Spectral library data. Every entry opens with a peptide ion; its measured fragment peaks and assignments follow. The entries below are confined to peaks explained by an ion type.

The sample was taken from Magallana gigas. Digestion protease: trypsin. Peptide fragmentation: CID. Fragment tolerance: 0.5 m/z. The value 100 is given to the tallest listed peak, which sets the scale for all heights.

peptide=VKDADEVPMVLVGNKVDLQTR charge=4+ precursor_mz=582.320
515.9; 59% (y9++)
524.2; 100% (y14+++)
542.9; 11% (b10++)
565.6; 79% (y10++)
599.5; 37% (b11++)
622.0; 37% (y11++)
632.4; 19% (y5)
641.8; 8% (b18+++)
648.8; 47% (b12++)
671.3; 24% (y12++)
757.5; 29% (b7)
785.7; 43% (y14++)
798.5; 10% (b15++)
1084.6; 7% (b10)
Estimated confidence: near certain, 99%